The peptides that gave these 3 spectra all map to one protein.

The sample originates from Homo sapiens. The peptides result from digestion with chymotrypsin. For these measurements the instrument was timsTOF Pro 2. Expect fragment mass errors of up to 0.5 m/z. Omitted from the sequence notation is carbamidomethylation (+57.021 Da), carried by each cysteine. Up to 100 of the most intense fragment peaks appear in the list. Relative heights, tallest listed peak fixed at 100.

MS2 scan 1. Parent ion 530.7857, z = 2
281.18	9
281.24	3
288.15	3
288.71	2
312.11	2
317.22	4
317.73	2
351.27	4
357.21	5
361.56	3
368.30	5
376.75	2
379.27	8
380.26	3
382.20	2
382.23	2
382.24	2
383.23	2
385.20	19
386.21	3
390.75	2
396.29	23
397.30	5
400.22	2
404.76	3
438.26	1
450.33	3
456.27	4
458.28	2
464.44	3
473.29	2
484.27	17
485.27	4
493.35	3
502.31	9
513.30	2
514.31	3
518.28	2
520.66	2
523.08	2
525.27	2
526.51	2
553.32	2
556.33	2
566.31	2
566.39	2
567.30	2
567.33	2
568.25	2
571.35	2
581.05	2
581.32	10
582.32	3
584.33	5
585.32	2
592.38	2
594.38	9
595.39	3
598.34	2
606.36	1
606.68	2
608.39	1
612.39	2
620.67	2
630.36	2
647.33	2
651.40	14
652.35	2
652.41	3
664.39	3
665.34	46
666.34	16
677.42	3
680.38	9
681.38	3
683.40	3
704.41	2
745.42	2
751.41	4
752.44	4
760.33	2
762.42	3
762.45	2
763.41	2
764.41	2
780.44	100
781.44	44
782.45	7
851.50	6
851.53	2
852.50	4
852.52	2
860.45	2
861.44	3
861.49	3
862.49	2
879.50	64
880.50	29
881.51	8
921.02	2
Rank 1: KAPVPTGEVY, secure, 99%
Annotation:
b8: 780.44
b9: 879.50
y6: 665.34
b8 13C: 781.44
b9 13C: 880.50
b4: 396.29
y6 13C: 666.34
b7: 651.40
y2: 281.18
b6: 594.38
b4-NH3: 379.27
b4 13C: 397.30
a4: 368.30
b5: 493.35
b6 13C: 595.39
b8-H2O: 762.42
b4-NH3 13C: 380.26
y6-H2O: 647.33
b7 13C: 652.35

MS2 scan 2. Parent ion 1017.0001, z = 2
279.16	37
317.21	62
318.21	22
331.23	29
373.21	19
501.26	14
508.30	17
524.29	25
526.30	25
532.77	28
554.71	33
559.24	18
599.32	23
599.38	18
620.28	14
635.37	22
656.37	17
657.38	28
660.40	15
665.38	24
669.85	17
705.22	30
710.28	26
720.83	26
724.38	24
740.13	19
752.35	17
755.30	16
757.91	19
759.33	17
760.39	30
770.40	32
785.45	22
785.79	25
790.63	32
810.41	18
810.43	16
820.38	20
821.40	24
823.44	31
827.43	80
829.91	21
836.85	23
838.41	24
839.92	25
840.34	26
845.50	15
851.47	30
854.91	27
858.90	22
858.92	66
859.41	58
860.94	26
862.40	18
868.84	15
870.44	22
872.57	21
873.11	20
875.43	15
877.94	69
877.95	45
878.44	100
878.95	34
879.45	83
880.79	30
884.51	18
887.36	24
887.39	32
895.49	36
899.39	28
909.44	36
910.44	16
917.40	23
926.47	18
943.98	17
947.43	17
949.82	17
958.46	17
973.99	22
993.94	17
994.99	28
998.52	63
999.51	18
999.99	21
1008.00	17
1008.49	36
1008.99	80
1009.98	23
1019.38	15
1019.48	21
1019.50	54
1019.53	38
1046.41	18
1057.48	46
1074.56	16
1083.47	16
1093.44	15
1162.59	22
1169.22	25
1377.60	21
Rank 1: SKTPELNLDQFHDKTPY, secure, 99%
Annotation:
b14++: 827.43
b15++: 877.94
y14++: 858.92
b9: 998.52
b3: 317.21
y2: 279.16
y15++: 909.44
b7: 770.40
y6: 760.39
b5-NH3: 526.30
y11: 1377.60
b9 13C: 999.51
y13++: 810.41
b7-H2O: 752.35
p-H2O++: 1008.00
y4: 508.30
b6: 656.37

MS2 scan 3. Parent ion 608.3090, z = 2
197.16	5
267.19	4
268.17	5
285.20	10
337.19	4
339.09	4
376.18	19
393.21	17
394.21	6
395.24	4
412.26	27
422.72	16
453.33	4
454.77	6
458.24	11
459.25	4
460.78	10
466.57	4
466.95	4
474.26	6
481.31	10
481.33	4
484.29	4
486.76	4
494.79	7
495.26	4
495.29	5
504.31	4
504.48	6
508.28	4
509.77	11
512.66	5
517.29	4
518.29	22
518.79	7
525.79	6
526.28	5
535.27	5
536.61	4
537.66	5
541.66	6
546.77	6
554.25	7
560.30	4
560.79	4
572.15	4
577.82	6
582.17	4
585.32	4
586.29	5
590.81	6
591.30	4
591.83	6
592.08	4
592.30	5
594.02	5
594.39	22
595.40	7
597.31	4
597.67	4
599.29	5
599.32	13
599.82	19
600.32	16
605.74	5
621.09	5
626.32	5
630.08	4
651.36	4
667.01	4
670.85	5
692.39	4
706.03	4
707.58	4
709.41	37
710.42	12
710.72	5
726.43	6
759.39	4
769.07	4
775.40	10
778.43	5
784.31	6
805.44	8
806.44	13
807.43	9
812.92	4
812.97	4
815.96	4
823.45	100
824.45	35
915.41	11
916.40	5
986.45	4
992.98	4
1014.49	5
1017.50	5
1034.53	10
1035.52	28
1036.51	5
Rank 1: QRPVIDNPNY, secure, 99%
Annotation:
b7: 823.45
b6: 709.41
b7 13C: 824.45
b7++: 412.26
b5: 594.39
y3-NH3: 376.18
y3: 393.21
p-H2O++: 599.32
b7-NH3: 806.44
b6 13C: 710.42
b4: 481.31
b2: 285.20
b8++: 460.78
b9: 1034.53
b7-H2O: 805.44
b5 13C: 595.40
y3 13C: 394.21
b9-NH3: 1017.50
b2-NH3: 268.17
a4: 453.33
b6-NH3: 692.39
b2-H2O: 267.19

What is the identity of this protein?
Calnexin (CANX, P27824).

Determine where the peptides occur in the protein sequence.
KAPVPTGEVY (61-70), SKTPELNLDQFHDKTPY (169-185), QRPVIDNPNY (370-379).

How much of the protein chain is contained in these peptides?
Out of 592 residues, 37; that is 6%.